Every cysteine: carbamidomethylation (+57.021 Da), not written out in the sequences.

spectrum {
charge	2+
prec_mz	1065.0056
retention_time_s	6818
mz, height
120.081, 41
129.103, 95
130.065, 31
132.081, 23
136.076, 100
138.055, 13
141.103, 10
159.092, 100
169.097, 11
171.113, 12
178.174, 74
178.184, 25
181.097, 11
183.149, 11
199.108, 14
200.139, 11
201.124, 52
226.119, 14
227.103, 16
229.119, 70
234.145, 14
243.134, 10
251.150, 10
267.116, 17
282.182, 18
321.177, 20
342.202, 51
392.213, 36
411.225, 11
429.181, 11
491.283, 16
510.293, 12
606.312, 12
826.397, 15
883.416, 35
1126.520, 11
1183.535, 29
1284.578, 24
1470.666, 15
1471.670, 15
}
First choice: DIIVSMWTGGWGGYDVASSK
Probability correct: 0.99
Modified residues: none
Formula: C96H141N23O30S
Calculated monoisotopic mass: 2127.9935 Da
Precursor error: +1.5 ppm
Matched intensity: 66%
Bond coverage: 13 of 19
Precursor neutral mass: 2127.997 Da
Peak assignments: 234.15 y2 +SK; 321.18 y3 +S; 392.21 y4 +A; 491.28 y5 +V; 606.31 y6 +D; 826.40 y8 +GY; 883.42 y9 +G; 1126.52 y11 +GW; 1183.54 y12 +G; 1284.58 y13 +T; 1470.67 y14 +W; 229.12 b2 +DI; 342.20 b3 +I; 129.10 y1-H2O; 510.29 b5-H2O; 201.12 a2; 171.11 int(VA); 136.08 imm(Y); 159.09 imm(W); 1471.67 y14 M+1

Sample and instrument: Protease used: trypsin. Which instrument and fragmentation? Orbitrap Fusion Lumos and HCD.